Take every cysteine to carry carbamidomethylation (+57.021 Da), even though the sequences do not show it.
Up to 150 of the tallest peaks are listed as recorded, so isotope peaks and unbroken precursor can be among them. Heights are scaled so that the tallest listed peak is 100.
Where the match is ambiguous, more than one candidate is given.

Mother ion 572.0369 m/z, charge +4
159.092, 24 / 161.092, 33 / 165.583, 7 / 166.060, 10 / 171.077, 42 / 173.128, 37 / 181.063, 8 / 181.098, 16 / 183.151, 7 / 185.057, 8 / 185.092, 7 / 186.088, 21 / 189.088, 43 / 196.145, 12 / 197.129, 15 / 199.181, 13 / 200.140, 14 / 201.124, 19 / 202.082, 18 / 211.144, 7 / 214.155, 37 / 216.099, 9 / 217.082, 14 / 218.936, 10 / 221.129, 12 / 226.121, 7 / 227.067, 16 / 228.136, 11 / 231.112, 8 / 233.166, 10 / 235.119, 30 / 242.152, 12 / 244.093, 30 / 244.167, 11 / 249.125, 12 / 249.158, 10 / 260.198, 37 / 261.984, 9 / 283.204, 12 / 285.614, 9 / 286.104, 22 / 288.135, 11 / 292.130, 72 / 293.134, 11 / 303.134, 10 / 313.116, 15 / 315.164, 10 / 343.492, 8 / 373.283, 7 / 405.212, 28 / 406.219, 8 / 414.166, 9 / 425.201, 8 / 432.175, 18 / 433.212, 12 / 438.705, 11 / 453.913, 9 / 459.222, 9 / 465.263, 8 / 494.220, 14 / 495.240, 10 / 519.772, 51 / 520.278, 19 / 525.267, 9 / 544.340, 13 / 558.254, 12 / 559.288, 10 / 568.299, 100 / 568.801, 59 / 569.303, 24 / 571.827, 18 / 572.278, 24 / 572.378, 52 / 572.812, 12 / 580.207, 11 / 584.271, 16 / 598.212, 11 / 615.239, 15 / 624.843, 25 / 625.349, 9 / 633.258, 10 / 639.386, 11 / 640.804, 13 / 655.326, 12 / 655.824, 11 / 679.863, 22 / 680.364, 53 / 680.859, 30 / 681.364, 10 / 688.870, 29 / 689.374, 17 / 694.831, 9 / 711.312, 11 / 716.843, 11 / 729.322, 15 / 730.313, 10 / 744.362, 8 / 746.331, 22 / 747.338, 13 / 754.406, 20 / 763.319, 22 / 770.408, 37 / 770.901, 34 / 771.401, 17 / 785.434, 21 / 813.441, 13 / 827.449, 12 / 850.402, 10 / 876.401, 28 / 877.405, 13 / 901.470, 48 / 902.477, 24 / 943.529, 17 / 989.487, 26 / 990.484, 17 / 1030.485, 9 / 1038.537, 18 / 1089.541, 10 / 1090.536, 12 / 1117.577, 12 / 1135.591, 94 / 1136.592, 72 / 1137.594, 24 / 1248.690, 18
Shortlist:
1. STDQSNLYQLPHFDEHLIK (99%)
Formula: C102H153N27O33
Precursor error: +2.7 ppm
Matched intensity: 59%
Cleavages seen: 13 of 18
Precursor neutral mass: 2284.118 Da
Fragment annotation:
y9 2+	568.299
y9	1135.591
int(YQ)	292.130
y9 M+1	1136.592
y9 2+ M+1	568.801
y11-NH3 2+	680.364
y8 2+	519.772
y7	901.470
b2	189.088
b2-H2O	171.077
y12 2+	770.408
y2	260.198
int(QL-CO)	214.155
a2	161.092
int(PH)	235.119
int(DQ)	244.093
y11 2+	688.870
int(LYQ)	405.212
y10 2+	624.843
y9 M+2	1137.594
y7 M+1	902.477
y9 2+ M+2	569.303
int(PHFDEH)	763.319
b7	746.331
b3-H2O	286.104
y11-H2O 2+	679.863
y6	754.406
y8 2+ M+1	520.278
y8	1038.537
b4	432.175
int(SN)	202.082
y10	1248.690
y11 2+ M+1	689.374
b6-H2O	615.239
int(TD)	217.082
int(NL-CO)	200.140
b7 M+1	747.338
y9-H2O	1117.577
y18-H2O 2+	1090.536
int(QL)	242.152
y5	639.386
int(NL)	228.136
int(YQ) M+1	293.134
b6	633.258
y9-H2O 2+	559.288
int(SNL)	315.164
y10 2+ M+1	625.349
int(QS)	216.099
b4-H2O	414.166
int(LYQ) M+1	406.219
int(LP)	211.144
int(LP-CO)	183.151
y3	373.283

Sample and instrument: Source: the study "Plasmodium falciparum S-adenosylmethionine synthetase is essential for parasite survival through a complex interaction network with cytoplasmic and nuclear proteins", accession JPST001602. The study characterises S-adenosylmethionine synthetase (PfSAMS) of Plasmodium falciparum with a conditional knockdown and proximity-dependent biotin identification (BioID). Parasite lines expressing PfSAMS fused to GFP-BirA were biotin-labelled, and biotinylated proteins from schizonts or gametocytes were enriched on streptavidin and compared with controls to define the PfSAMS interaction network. Recorded for this sample: organism: Plasmodium falciparum; strain: NF54; extract: streptavidin pull-down of biotinylated proteins; method: nanoLC-MS/MS Orbitrap Exploris 480 DDA positive mode. Peptides were produced with trypsin as the protease. Fragmented by HCD.